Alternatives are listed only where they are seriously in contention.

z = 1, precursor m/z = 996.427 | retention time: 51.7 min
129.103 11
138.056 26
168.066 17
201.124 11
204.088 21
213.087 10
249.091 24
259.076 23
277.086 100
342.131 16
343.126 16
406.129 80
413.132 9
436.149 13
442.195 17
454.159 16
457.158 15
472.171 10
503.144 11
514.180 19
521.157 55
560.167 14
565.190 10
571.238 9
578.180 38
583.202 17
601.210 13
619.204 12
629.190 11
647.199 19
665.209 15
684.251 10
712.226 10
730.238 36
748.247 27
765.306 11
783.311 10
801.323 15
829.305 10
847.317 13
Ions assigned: 201.124 is internal-TV | 213.087 is b(2)-CH4SO | 249.091 is a(2) | 277.086 is b(2) | 342.131 is b(3)-CH4SO | 406.129 is b(3) | 457.158 is b(4)-CH4SO | 503.144 is b(4)-H2O | 514.180 is b(5)-CH4SO | 521.157 is b(4) | 560.167 is b(5)-H2O | 578.180 is b(5) | 601.210 is b(6)-CH4SO | 647.199 is b(6)-H2O | 665.209 is b(6) | 748.247 is b(7)-H2O | 847.317 is b(8)-H2O
Putative IDs: {"M(ox)EEDGSTVL": 0.99}
Modified residues: oxidation on M1 | Matched intensity: 59% | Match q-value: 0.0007 | Species: Homo sapiens | Precursor neutral mass: 995.420 Da | Order taken from the database: M1-E2, T7-L9

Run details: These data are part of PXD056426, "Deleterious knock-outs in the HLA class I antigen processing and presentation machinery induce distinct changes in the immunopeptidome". Taxon: Homo sapiens. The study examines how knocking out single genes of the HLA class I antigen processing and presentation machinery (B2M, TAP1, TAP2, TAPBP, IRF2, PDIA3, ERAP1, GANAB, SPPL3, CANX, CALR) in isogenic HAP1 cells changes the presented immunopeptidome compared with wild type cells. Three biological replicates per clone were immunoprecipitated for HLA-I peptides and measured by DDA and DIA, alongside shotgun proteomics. The sample: strain: HAP1; material: cultured cells; extract: HLA class I immunopeptides (W6/32 immunoprecipitation). Digestion protocol: none (no protease). Which instrument and fragmentation? Q Exactive HF and HCD.